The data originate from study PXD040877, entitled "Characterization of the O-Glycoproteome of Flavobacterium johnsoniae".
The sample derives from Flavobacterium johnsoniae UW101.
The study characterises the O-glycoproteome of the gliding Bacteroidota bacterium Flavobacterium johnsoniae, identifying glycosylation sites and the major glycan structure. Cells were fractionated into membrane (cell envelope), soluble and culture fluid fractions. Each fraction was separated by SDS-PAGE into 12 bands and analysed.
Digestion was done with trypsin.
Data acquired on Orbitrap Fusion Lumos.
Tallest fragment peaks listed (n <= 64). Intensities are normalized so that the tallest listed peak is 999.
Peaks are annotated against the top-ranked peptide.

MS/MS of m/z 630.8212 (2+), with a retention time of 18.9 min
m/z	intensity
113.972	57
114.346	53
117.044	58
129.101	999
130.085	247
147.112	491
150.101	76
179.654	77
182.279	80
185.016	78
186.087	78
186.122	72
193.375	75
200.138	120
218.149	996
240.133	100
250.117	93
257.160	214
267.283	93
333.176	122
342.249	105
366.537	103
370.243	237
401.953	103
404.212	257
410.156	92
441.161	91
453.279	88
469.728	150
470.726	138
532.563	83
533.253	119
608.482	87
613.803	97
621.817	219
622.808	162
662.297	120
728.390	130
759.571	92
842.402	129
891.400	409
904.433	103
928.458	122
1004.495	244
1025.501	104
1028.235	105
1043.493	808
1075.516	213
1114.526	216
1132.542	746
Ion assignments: y(1) +K 147.11, y(2) +A 218.15, y(3) +D 333.18, y(4) +A 404.21, y(5) +Q(deam) 533.25, y(6) +E 662.30, y(8) +TQ 891.40, y(10) +AL 1075.52, y(11) +G 1132.54, b(2) +KG 186.12, b(3) +A 257.16, b(4) +L 370.24, b(7) +TQE 728.39, b(10) +Q(deam)AD 1043.49, b(11) +A 1114.53, y(1)-H2O 129.10, y(1)-NH3 130.09, y(2)-H2O 200.14, b(3)-NH3 240.13, b(5)-H2O 453.28, a(4) 342.25, p-H2O++ 621.82
Proposed peptide: KGALTQEQ(deam)ADAK
Conf.: 99%
Mods: deamidation on Q8
Formula: C52H89N15O21
Calculated mass: 1259.6357 Da
Share of listed intensity explained: 71%
Bonds covered: 10 of 11
Taxon: Flavobacterium johnsoniae
Precursor neutral mass: 1259.628 Da
Residues the ladder does not order: T5-Q6